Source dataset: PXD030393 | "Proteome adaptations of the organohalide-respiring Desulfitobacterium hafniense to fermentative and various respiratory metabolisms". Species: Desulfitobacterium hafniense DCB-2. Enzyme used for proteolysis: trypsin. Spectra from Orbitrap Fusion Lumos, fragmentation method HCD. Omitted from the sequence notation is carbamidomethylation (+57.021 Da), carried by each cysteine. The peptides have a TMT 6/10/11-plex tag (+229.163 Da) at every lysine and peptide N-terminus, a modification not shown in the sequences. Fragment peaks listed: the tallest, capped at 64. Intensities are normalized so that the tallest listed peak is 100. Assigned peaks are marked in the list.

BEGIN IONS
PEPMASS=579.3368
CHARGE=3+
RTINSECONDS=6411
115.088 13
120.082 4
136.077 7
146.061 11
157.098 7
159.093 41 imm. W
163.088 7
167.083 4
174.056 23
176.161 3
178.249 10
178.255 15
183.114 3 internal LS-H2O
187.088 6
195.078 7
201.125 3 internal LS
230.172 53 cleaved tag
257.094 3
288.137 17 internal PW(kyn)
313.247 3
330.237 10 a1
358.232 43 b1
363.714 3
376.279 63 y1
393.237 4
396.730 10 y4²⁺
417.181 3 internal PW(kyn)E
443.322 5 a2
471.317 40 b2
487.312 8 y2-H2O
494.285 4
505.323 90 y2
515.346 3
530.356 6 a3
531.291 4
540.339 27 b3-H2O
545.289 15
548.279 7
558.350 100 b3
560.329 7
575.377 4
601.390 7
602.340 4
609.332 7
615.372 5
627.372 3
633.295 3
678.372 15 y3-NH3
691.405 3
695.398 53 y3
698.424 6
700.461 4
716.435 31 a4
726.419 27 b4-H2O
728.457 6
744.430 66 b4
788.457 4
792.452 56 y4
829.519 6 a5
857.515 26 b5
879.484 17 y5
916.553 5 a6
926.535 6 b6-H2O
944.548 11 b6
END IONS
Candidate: QLSWLSPW(kyn)EK, good
Chemical formula: C76[13C]8H128N16[15N]2O21; Monoisotopic mass: 1734.9711 Da; Share of listed intensity explained: 79%; Bond coverage: 9 of 9; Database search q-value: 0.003; Protein's organism: Desulfitobacterium hafniense; Precursor neutral mass: 1734.989 Da; Residues the ladder does not order: none